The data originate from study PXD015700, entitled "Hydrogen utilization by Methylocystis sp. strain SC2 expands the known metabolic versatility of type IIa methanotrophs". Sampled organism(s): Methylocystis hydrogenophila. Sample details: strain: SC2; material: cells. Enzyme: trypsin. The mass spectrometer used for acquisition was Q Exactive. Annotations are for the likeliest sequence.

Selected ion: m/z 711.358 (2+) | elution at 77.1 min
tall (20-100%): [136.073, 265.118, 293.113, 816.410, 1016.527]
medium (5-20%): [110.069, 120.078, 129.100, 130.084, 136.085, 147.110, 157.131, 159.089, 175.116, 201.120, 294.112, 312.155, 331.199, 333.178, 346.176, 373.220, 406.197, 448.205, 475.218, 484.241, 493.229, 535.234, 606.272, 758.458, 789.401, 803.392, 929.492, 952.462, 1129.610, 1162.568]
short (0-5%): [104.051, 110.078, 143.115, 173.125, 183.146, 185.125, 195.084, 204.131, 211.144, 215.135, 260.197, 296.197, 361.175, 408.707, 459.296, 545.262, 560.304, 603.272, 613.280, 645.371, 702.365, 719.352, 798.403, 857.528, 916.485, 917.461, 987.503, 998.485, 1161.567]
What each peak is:
816.410 → y8
293.113 → b2
136.073 → imm Y
265.118 → a2
1016.527 → y10
1129.610 → y11
475.218 → b4-H2O
929.492 → y9
606.272 → y6
535.234 → y5
406.197 → b3
493.229 → b4
147.110 → y1
333.178 → y3
448.205 → y4
484.241 → internal-PLASD
408.707 → y8++
204.131 → y2
798.403 → y8-H2O
613.280 → internal-PLASDE
211.144 → internal-LP
719.352 → y7
ID: YELSLPLASDEGK
Confidence: near certain
Molecular formula: C63H100N14O23; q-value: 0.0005; Measured neutral mass: 1420.701 Da; Order taken from the database: Y1-E2